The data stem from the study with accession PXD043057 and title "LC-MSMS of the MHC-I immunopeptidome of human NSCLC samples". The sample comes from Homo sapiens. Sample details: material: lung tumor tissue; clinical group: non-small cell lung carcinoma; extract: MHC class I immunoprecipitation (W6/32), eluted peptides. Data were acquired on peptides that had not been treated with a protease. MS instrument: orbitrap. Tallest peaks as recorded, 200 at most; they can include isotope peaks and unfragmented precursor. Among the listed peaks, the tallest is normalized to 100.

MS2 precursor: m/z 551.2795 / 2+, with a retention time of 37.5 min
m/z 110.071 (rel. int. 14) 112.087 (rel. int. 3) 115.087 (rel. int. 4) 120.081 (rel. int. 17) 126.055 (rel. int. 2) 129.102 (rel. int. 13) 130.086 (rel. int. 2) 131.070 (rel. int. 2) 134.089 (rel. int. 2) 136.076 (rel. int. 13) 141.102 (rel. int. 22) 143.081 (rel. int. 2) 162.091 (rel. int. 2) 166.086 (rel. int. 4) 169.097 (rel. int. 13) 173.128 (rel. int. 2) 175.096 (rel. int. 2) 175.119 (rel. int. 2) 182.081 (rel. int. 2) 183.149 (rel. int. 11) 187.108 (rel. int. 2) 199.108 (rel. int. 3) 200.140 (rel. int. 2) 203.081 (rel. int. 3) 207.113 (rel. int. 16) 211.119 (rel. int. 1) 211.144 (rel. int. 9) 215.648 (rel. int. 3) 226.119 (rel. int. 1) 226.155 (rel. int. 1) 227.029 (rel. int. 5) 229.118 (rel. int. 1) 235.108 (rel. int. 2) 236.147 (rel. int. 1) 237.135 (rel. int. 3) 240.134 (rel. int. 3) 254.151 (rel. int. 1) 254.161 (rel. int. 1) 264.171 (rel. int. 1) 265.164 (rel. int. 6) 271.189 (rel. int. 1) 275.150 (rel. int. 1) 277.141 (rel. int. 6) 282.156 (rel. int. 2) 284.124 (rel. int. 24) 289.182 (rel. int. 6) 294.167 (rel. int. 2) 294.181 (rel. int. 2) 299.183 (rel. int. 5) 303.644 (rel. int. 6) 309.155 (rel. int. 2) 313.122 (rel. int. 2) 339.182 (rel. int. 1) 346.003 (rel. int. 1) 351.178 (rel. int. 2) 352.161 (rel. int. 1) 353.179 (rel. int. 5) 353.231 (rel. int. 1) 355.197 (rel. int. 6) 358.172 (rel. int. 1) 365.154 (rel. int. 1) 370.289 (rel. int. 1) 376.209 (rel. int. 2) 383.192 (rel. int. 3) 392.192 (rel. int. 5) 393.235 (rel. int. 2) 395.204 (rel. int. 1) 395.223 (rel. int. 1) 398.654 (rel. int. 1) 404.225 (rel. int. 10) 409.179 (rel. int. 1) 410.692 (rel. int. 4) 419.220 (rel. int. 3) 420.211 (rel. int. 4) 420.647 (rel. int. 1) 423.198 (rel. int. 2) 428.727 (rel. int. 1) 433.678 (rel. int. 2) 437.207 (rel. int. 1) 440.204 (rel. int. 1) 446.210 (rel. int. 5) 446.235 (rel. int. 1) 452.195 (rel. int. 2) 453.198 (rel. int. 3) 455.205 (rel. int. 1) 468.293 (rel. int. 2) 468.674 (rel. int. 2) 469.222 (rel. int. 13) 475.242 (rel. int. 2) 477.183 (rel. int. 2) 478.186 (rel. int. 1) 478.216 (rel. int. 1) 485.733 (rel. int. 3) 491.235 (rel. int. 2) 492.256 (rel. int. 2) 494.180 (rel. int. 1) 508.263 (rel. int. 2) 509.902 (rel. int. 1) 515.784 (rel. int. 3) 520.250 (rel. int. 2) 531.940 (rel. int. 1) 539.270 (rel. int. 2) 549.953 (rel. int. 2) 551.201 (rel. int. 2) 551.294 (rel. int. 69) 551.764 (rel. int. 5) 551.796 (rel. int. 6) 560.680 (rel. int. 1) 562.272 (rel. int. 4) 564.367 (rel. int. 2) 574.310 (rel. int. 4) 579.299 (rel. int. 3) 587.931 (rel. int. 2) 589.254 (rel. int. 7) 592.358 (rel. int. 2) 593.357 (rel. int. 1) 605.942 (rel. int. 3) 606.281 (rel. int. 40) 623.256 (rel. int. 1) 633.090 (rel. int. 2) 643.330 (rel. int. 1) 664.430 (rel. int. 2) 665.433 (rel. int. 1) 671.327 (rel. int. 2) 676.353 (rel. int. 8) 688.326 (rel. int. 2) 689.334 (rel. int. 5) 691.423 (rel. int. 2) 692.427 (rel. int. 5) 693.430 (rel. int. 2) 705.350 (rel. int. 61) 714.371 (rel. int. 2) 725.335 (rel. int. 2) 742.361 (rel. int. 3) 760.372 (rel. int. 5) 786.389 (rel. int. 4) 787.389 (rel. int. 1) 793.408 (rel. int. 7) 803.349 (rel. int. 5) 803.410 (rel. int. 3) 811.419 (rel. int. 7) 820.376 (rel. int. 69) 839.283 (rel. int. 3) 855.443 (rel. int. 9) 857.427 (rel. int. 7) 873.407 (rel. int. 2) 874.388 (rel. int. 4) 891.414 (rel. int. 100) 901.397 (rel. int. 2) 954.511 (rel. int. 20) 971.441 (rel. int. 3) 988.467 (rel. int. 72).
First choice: LPADVHRYM
How sure: 99%
Other possibilities: -
Modified residues: none
Elemental formula: C49H76N14O13S
Monoisotopic mass: 1100.5437 Da
Precursor error: +0.7 ppm
Matched intensity: 57%
Bond coverage: 7 of 8
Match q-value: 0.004
Source protein: Lipid scramblase CLPTM1L (CLPTM1L, Q96KA5)
Taxon: Homo sapiens
Neutral mass: 1100.544 Da
Order taken from the database: Y8-M9
Identified fragments:
ion	m/z
imm H	110.071
imm R-NH3	112.087
imm Y	136.076
int. PA-CO	141.102
int. PA	169.097
a(2)	183.149
b(2)	211.144
int. VH	237.135
b(3)-H2O	264.171
int. PAD	284.124
int. HR	294.167
y(4)²⁺	303.644
y(2)	313.122
int. DVH	352.161
y(5)²⁺	353.179
int. PADV	383.192
int. VHR	393.235
b(7)²⁺	395.223
y(6)²⁺	410.692
int. ADVH	423.198
y(7)-H2O²⁺	437.207
y(7)²⁺	446.210
y(3)-NH3	452.195
y(3)	469.222
y(8)-H2O²⁺	485.733
int. DVHR	508.263
int. PADVH	520.250
y(4)-NH3	589.254
y(4)	606.281
int. PADVHR	676.353
y(5)-NH3	688.326
y(5)	705.350
y(6)-NH3	803.349
y(6)	820.376
y(7)-H2O	873.407
y(7)-NH3	874.388
y(7)	891.414
y(8)-NH3	971.441
y(8)	988.467